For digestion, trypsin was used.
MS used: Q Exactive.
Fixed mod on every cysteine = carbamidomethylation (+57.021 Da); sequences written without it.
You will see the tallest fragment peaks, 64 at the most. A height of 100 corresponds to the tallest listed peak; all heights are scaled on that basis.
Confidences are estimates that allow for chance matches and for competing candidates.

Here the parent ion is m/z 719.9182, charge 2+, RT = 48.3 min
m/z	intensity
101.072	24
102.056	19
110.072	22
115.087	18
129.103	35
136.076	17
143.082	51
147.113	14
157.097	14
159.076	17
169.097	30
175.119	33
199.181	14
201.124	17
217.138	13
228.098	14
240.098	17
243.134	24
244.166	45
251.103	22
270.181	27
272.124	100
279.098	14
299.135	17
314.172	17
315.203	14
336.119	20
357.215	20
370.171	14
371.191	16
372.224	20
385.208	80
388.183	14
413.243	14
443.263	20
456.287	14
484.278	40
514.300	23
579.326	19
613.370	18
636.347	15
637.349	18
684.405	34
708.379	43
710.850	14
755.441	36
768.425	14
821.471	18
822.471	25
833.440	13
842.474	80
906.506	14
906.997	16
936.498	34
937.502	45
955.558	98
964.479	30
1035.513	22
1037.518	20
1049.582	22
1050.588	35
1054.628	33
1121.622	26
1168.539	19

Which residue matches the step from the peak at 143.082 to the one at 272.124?
The spacing of 129.042 matches glutamate (E), whose residue mass is 129.043.

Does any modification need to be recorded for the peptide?
No, none to report.

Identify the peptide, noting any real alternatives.
AAELVLSAAVAAGAPK
Confidence: 99%

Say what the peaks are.
imm E 102.056; a2 115.087; y1-H2O 129.103; b2 143.082; y1 147.113; int. SA 159.076; int. AP 169.097; int. LS 201.124; int. EL 243.134; y2 244.166; b3 272.124; int. AEL 314.172; y3 315.203; a4 357.215; y4 372.224; b4 385.208; int. AELV 413.243; y5 443.263; a5 456.287; b5 484.278; y6 514.300; y7 613.370; y10 842.474; y11 955.558; y12 1054.628